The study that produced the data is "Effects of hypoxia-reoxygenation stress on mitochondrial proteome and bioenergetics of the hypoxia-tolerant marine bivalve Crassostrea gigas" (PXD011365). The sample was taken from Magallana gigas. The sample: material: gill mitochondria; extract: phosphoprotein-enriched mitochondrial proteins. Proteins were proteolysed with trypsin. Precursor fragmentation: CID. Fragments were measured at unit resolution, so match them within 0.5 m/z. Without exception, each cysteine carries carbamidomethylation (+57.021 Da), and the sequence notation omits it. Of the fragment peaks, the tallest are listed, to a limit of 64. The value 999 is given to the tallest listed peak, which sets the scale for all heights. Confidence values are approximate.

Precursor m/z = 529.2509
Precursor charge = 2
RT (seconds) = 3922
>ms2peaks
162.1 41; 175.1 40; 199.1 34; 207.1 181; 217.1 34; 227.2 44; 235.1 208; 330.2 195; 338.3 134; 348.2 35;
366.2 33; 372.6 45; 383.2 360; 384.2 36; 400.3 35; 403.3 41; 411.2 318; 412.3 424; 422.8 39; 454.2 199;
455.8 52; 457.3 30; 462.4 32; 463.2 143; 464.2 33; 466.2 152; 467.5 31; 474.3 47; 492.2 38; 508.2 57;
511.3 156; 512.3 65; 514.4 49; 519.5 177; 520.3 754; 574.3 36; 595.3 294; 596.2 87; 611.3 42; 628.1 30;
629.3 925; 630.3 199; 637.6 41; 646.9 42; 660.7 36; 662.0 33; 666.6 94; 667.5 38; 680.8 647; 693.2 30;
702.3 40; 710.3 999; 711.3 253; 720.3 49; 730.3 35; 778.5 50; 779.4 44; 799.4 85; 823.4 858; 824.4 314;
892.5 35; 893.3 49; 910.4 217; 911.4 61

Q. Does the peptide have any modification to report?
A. None to report.

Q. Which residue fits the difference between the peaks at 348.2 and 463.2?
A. Observed difference: 115.0. Matching residue: aspartate (D). Residue mass: 115.0.

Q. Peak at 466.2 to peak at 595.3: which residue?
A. A residue mass of 129.0, that of glutamate (E), matches the observed gap of 129.1.

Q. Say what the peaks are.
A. y1 +R at 175.1 | y2 +Y at 338.3 | y3 +Q at 466.2 | y4 +E at 595.3 | y5 +D at 710.3 | y6 +I at 823.4 | y6++ at 412.3 | y7 +S at 910.4 | y7++ at 455.8 | b2 +FS at 235.1 | b3 +I at 348.2 | b4 +D at 463.2 | b6 +EQ at 720.3 | y5-NH3 at 693.2 | y7-NH3 at 893.3 | b2-H2O at 217.1 | b3-H2O at 330.2 | b5-H2O at 574.3 | b6-H2O at 702.3 | a2 at 207.1 | parent-H2O++ at 520.3 | b4 iso1 at 464.2 | y4 iso1 at 596.2 | y5 iso1 at 711.3 | y6 iso1 at 824.4 | y7 iso1 at 911.4

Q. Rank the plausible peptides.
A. FSIDEQYR
Certainty: 0.99

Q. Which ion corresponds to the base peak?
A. The m/z 710.3 peak is y5, meaning the last 5 residues (DEQYR), charge 1+.